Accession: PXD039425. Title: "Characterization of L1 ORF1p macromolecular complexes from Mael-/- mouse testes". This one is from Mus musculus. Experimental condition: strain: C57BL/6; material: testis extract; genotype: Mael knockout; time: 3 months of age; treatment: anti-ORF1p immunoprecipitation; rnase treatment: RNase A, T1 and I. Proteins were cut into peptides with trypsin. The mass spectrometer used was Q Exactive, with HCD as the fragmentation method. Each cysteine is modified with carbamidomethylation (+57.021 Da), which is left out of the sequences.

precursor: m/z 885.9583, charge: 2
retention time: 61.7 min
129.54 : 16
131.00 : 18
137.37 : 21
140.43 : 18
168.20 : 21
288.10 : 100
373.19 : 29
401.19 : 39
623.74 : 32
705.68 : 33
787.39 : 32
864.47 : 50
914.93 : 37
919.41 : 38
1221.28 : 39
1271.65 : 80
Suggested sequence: [Acetyl]-MNLVPYFPPPGQNVR [strong]
Mods: acetylation on the N-terminus; Theoretical neutral mass: 1769.8923 Da; Precursor error: +5.5 ppm; Bond coverage: 4 of 14; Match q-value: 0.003; Protein match: Family with sequence similarity 236, member E (Fam236e, B1AX35); Neutral mass: 1769.902 Da
Peak identities:
288.10,b2
373.19,a3
401.19,b3
864.47,y8
1271.65,y11